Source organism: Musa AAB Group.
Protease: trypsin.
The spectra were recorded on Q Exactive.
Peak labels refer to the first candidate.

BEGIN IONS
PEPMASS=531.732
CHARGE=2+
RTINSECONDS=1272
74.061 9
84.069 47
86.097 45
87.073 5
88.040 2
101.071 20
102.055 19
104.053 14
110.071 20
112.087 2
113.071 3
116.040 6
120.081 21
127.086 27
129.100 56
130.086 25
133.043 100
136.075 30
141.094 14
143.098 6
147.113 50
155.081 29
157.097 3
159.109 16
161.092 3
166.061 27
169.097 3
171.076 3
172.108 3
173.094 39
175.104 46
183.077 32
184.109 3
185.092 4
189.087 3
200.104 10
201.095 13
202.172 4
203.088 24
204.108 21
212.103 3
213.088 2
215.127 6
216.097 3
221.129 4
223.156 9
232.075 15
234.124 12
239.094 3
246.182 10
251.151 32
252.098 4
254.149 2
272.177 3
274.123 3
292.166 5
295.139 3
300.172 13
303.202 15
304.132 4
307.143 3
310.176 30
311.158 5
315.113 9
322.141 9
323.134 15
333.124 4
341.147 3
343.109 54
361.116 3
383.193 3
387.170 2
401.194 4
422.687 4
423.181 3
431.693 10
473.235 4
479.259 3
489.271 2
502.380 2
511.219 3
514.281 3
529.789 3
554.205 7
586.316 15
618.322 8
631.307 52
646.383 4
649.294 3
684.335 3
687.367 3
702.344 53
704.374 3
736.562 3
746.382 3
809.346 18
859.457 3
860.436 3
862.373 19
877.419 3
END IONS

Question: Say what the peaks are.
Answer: y1+ (147.113), y2+ (310.176), y3+ (473.235), y5+ (631.307), y6+ (702.344), y7+ (862.373), y7++ (431.693), b3+ (361.116), y1-NH3+ (130.086), y2-H2O+ (292.166), y6-H2O+ (684.335), y7-H2O++ (422.687), y7-NH3++ (423.181), b2-H2O+ (183.077), b3-H2O+ (343.109), a1+ (102.055), a2+ (173.094), a3+ (333.124), TGY internal (322.141), T immonium (74.061), C(cam) immonium (133.043), Y immonium (136.075)

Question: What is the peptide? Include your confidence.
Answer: EAC(+57.02)ATGYYK
Match probability: 0.99

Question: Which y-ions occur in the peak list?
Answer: y1, y2, y3, y5, y6 and y7.

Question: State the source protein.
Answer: chitinase (GSMUA_94060.1, A0A8D6ZNU5, Musa acuminata), residues 65 to 73; it is shared, with other genes numbering 5.

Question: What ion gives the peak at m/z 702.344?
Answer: The annotation at m/z 702.344 is y6+, which stands for the last 6 residues (ATGYYK), charge 1+.

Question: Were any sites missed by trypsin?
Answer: Missed sites: 0.